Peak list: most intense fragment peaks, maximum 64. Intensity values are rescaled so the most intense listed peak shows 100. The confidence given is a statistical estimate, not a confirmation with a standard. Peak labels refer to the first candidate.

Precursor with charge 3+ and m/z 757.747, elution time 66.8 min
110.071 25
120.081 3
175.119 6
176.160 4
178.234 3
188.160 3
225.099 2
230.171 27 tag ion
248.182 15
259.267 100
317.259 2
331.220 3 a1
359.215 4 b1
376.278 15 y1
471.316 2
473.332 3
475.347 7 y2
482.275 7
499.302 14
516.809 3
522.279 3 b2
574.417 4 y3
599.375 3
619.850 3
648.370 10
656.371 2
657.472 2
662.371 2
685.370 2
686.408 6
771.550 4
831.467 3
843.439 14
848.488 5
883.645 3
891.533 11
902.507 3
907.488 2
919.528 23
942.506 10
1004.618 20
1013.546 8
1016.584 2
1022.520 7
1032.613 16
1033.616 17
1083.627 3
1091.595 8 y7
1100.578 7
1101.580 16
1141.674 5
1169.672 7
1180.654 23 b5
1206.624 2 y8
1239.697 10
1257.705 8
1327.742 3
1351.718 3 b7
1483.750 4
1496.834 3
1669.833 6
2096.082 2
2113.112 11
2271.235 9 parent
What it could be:
#1 (tmt)-EYWK(tmt)DGNC(cam)WVVK(tmt)	90%
Calculated monoisotopic mass: 2270.2126 Da
Cleavages seen: 8 of 11
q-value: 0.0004
Source protein: Spore coat protein G (cotG, P39801)
Location: 180-191
Order not fixed by the main ion series: W3-K4, G6-N7, C8-W9
Likely co-fragmented peptide: (tmt)-RFDLSALHSAVSAGEPLNR (3+), giving y1 175.12, y4 499.30, b3 648.37, y6 685.37, y8 843.44, b5 848.49, b6 919.53, y9 942.51, y10 1013.55, b7 1032.61, y11 1100.58, b8 1169.67, b10 1327.74

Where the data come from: Source organism: Bacillus subtilis PY79. Sample conditions: strain: PY79; material: mature spores; extract: high pH reversed-phase peptide fraction; fraction: 7. Enzymatic digestion was performed using trypsin. Spectra were acquired on Orbitrap Fusion.